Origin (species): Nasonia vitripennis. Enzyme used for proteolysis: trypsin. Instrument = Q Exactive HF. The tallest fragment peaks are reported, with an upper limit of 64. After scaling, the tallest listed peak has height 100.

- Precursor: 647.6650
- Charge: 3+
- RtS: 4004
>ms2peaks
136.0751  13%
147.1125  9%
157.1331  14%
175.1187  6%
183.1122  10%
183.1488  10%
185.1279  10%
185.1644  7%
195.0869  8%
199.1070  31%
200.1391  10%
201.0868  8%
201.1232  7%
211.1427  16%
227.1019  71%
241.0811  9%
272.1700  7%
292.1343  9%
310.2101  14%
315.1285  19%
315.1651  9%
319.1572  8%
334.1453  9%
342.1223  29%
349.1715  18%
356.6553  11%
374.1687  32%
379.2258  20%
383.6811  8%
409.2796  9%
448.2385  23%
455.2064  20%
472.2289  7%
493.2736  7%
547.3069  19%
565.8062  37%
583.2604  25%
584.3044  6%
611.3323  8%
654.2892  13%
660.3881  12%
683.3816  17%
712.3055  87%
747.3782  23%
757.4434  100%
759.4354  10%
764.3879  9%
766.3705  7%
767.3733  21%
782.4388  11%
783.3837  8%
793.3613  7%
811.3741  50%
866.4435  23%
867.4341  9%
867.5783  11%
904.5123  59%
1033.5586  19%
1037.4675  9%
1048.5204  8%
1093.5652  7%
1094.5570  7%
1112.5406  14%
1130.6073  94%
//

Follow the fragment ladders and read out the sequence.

Neutral precursor mass: 1939.973 Da, from m/z 647.6650 at charge 3+.

y ladder, starting at 19.018 for water plus a proton, read from the C-terminus:
y1 147.1125: +128.0947 = K
y3 349.1715: +202.0590 = a gap consistent with A + M, or D + S
y4 448.2385: +99.0670 = V
y5 547.3069: +99.0684 = V
y6 660.3881: +113.0812 = L/I
y7 757.4434: +97.0553 = P
y8 904.5123: +147.0689 = F
y9 1033.5586: +129.0463 = E
y10 1130.6073: +97.0487 = P
MH+ - last y ion: 810.37 = a gap of unknown composition

From the N-terminus, the b series, with one proton (1.007) as its origin:
b2 195.0869: +194.0796 = a gap consistent with G + H
b3 342.1223: +147.0354 = M(+15.99)
b4 455.2064: +113.0841 = L/I
b5 583.2604: +128.0540 = Q
b6 712.3055: +129.0451 = E
b7 811.3741: +99.0686 = V
b9 1037.4675: +226.0934 = a gap consistent with E + P

That gives (194.0796 Da)M[Oxidation]LQEVPEFPLVV(202.0590 Da)K; these steps do not settle the rest. Any L could be I.

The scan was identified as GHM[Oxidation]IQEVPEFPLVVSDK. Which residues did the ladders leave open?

GH accounts for the 194.0796 gap (calc. 194.080).
SD accounts for the 202.0590 gap (calc. 202.059).
Total: 1939.971 Da calculated, 1939.973 Da from the precursor.

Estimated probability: 99%
Assigned peaks: y1+ = 147.1125; y3+ = 349.1715; y4+ = 448.2385; y5+ = 547.3069; y6+ = 660.3881; y7+ = 757.4434; y7++ = 379.2258; y8+ = 904.5123; y9+ = 1033.5586; y10+ = 1130.6073; y10++ = 565.8062; b2+ = 195.0869; b3+ = 342.1223; b4+ = 455.2064; b5+ = 583.2604; b5++ = 292.1343; b6+ = 712.3055; b6++ = 356.6553; b7+ = 811.3741; b9+ = 1037.4675; b13++ = 747.3782; b7-H2O+ = 793.3613; a7+ = 783.3837; PL-CO internal = 183.1488; PE-CO internal = 199.1070; PL internal = 211.1427; PE internal = 227.1019; PLV internal = 310.2101; PEF internal = 374.1687; PLVV internal = 409.2796; PEFPL internal = 584.3044
Probable co-eluting peptide: AENIVLAFC[Carbamidomethyl]EK (2+), giving b2+ = 201.0868; b3+ = 315.1285; y5+ = 654.2892; y6+ = 767.3733; y7+ = 866.4435; y9+ = 1093.5652